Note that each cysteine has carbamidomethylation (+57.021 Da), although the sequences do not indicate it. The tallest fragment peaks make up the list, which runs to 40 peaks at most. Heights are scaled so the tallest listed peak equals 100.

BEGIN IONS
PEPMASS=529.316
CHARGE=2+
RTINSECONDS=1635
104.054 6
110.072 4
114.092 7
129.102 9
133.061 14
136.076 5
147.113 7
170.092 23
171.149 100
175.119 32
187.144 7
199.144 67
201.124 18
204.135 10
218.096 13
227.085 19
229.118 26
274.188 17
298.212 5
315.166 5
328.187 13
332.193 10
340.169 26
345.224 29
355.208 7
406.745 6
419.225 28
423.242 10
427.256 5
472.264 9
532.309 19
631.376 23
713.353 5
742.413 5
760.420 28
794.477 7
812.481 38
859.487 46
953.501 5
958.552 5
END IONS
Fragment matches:
y1 +K	147.113
y2 +G	204.135
y3 +Q	332.193
y4 +S	419.225
y5 +L	532.309
y6 +V	631.376
y7 +E	760.420
y8 +V	859.487
y9 +V	958.552
b2 +VV	199.144
b3 +V	298.212
b4 +E	427.256
y1-H2O	129.102
y3-NH3	315.166
y7-H2O	742.413
a2	171.149
internal LS	201.124
internal VE	229.118
internal VVE	328.187
What it could be:
1. VVVEVLSQGK (very strong, 99%)
Formula: C47H84N12O15; Calculated monoisotopic mass: 1056.6179 Da; Explained intensity: 60%; Backbone bonds with an ion: 9 of 9; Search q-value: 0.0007; Neutral mass: 1056.617 Da; Order not shown by the fragments: none

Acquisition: Protein digestion was performed with trypsin. The mass spectrometer used was Q Exactive HF, with HCD as the fragmentation method.